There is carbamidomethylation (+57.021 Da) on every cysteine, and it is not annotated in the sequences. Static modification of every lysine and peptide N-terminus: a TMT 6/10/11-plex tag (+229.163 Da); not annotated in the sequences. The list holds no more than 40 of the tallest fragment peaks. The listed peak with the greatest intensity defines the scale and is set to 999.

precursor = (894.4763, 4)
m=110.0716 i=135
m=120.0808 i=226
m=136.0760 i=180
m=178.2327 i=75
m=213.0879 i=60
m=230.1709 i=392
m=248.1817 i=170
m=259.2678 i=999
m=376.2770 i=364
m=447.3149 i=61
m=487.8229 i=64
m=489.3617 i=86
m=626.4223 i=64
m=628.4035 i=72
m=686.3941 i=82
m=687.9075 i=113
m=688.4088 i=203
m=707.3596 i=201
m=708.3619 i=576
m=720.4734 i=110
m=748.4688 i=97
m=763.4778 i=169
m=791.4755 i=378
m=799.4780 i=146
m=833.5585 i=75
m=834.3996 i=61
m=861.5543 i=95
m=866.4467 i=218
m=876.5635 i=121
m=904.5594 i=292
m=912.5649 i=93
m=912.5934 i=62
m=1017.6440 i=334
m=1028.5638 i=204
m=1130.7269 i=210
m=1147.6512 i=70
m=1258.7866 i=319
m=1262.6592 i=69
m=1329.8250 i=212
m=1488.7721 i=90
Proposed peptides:
1. LVWLGDDYAALNTNEDGVVYFNIHHIK (confidence 0.90)
Modified residues: only the fixed ones | Formula: C160[13C]8H250N38[15N]2O46 | Monoisotopic mass: 3573.8662 Da | Share of listed intensity explained: 28% | Cleavages seen: 8 of 26 | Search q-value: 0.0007 | Source protein: Spore coat protein B (cotB, P07789) | Species: Bacillus subtilis | Measured neutral mass: 3573.876 Da | Order taken from the database: L1-W3, L4-D7, Y8-A9, A10-N22
Matched peaks:
m=110.0716 i=135 Imm-H
m=120.0808 i=226 Imm-F
m=136.0760 i=180 Imm-Y
m=178.2327 i=75 none
m=213.0879 i=60 none
m=230.1709 i=392 tag ion
m=248.1817 i=170 none
m=259.2678 i=999 none
m=376.2770 i=364 y1+
m=447.3149 i=61 none
m=487.8229 i=64 none
m=489.3617 i=86 y2+
m=626.4223 i=64 y3+
m=628.4035 i=72 b3+
m=686.3941 i=82 none
m=687.9075 i=113 none
m=688.4088 i=203 none
m=707.3596 i=201 none
m=708.3619 i=576 none
m=720.4734 i=110 none
m=748.4688 i=97 none
m=763.4778 i=169 y4+
m=791.4755 i=378 none
m=799.4780 i=146 none
m=833.5585 i=75 none
m=834.3996 i=61 none
m=861.5543 i=95 none
m=866.4467 i=218 none
m=876.5635 i=121 y5+
m=904.5594 i=292 none
m=912.5649 i=93 none
m=912.5934 i=62 none
m=1017.6440 i=334 none
m=1028.5638 i=204 b7+
m=1130.7269 i=210 none
m=1147.6512 i=70 none
m=1258.7866 i=319 none
m=1262.6592 i=69 b9+
m=1329.8250 i=212 none
m=1488.7721 i=90 none

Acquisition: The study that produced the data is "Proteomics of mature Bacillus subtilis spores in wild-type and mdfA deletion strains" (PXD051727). Sample species: Bacillus subtilis PY79. For digestion, trypsin was used. What were the spectra measured on? Orbitrap Fusion.